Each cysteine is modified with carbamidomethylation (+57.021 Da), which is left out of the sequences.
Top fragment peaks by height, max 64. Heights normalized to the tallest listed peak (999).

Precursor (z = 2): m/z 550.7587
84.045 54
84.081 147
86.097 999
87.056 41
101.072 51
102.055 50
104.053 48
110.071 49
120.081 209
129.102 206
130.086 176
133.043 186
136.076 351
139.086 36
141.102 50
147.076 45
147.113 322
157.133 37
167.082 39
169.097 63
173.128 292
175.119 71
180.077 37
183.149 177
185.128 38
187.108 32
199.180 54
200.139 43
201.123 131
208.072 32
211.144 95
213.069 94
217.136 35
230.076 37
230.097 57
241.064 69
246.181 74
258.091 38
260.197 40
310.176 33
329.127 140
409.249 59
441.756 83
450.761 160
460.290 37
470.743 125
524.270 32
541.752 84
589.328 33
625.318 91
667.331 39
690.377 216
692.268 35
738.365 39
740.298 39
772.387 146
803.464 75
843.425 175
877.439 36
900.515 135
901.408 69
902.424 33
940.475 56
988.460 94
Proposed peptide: CPAFTDYVK (prob. 99%)
Modifications: only the fixed ones
Mass error: +1.8 ppm
Explained intensity: 41%
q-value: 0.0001
Protein's organism: Giardia intestinalis
Stretches of unproven order: none
Fragment ions:
| m/z | ion |
|---|---|
| 136.076 | Imm-Y |
| 147.113 | y1 |
| 120.081 | Imm-F |
| 129.102 | y1-H2O |
| 133.043 | a1 |
| 130.086 | y1-NH3 |
| 843.425 | y7 |
| 84.081 | Imm-K-NH3 |
| 772.387 | y6 |
| 329.127 | b3 |
| 470.743 | y8++ |
| 625.318 | y5 |
| 541.752 | p-H2O++ |
| 246.181 | y2 |
| 409.249 | y3 |
| 230.097 | a2 |
| 940.475 | y8 |
| 258.091 | b2 |
| 692.268 | b6 |
| 524.270 | y4 |

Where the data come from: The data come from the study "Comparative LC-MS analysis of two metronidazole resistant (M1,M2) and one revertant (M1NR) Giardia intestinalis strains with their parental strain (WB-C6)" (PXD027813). The sample was sourced from Giardia lamblia ATCC 50803. Sample details: material: trophozoite cells; medium: TYI-S-33; strain: WB-C6; genotype: parental, metronidazole sensitive. Peptides were generated by digestion with trypsin. Data were collected with HCD fragmentation on Q Exactive Plus.